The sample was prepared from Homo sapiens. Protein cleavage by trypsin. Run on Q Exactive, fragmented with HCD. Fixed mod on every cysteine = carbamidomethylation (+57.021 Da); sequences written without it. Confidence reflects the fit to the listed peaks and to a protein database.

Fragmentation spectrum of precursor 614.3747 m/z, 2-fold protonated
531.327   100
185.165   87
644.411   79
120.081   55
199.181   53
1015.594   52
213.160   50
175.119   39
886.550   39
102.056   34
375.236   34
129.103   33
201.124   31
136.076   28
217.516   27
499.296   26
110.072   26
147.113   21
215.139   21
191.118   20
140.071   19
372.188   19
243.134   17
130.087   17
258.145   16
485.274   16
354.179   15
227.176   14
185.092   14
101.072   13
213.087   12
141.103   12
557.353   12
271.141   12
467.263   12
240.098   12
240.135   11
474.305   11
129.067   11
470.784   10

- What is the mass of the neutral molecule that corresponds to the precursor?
  Using (m/z − 1.00728) × 2, the mass is 1226.735 Da.

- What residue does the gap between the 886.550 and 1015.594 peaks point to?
  Taking the difference yields 129.044, in agreement with glutamate (E), residue mass 129.043.

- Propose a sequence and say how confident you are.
  VLEK[GG]LGVTVR (prob. 0.99)

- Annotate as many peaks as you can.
  y1 at 175.119; y3 at 375.236; y4 at 474.305; y5 at 531.327; y6 at 644.411; y7 at 886.550; y8 at 1015.594; b2 at 213.160; y8-H2O²⁺ at 499.296; a2 at 185.165; internal VT at 201.124; internal LE-CO at 215.139; internal GVT-H2O at 240.135; internal LE at 243.134; internal GVT at 258.145; internal EK[GG]-H2O at 354.179; internal EK[GG] at 372.188; internal LEK[GG]-H2O at 467.263; internal LEK[GG] at 485.274; imm. E at 102.056

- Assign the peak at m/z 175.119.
  The ion y1 accounts for m/z 175.119: the last residue (R), charge 1+.

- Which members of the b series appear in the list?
  b2.

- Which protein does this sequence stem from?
  Actin-related protein 2 (ACTR2, P61160), residues 385 to 394.

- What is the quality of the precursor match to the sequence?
  Calculated m/z: 614.3746; error: +0.1 ppm.